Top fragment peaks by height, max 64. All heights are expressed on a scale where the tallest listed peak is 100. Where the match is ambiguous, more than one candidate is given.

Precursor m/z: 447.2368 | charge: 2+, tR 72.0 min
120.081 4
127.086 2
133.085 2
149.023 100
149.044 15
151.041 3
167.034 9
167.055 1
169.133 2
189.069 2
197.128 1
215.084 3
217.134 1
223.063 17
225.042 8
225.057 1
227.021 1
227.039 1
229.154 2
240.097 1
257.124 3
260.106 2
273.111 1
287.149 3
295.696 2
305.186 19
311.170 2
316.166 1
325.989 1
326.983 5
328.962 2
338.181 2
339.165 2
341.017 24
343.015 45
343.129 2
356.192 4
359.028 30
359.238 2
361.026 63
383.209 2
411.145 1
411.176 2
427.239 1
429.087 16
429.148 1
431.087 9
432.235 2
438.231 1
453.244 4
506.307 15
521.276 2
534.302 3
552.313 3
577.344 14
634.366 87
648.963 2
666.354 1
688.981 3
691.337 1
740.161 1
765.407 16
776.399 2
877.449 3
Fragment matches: 634.366 is y6, 765.407 is y7, 506.307 is y4, 577.344 is y5, 120.081 is immonium F, 432.235 is int GAFR, 383.209 is y7^2+, 359.238 is y3, 260.106 is b3, 438.231 is precursor-H2O^2+, 691.337 is b7
Rank 1: GAMGAFRAL (confident, 99%)
Molecular formula: C39H64N12O10S
Monoisotopic mass: 892.4589 Da
Mass error: +0.2 ppm
Neutral mass: 892.459 Da

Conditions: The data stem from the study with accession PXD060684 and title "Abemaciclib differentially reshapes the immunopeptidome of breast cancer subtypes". Sample species: Homo sapiens. MHC-I associated peptides dried, solubilized in 5% ACN/4% formic acid, separated on 25 cm Aurora C18 column with 106-min gradient on Vanquish Neo UHPLC; Orbitrap Ascend, DDA with HCD 27%. Sample details: strain: CAMA-1; material: cell line; health: breast adenocarcinoma (HR+); treatment: abemaciclib. Protease treatment was omitted before the peptides were measured. Instrument = LTQ FT.